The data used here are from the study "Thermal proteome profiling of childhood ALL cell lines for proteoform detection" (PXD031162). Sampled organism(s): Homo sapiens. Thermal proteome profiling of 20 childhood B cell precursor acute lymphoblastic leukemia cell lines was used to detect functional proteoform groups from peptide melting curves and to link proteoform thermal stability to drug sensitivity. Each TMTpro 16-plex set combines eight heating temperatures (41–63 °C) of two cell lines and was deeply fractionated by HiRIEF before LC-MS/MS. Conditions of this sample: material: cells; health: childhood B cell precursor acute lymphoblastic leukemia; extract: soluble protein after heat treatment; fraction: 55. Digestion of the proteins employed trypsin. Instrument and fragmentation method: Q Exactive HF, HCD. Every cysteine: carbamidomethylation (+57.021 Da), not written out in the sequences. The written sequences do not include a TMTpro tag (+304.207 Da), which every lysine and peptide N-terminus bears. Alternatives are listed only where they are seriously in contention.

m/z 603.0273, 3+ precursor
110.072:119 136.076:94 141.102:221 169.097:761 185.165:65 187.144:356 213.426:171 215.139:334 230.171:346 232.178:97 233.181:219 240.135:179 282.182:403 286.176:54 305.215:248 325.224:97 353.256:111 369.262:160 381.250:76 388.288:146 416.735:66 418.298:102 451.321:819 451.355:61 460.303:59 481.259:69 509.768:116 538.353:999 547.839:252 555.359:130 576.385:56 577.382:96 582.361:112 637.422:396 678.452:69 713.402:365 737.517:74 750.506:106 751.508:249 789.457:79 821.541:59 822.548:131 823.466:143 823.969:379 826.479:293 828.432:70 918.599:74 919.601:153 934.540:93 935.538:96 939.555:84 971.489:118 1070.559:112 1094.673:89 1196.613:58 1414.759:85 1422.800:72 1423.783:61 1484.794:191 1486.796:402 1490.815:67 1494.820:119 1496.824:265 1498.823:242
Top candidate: KVE[+14.0157]DMMK, probability 90%
Mods: methylation on E3
From protein: Elongation factor 2 (EEF2, P13639)
Fragment annotation:
ion	m/z
intact tag	305.22
b1++	369.26
y1	451.32
b4++	547.84
y2	582.36
y3	713.40
b1	737.52
y4	828.43
y5	971.49
y6	1070.56
b4	1094.67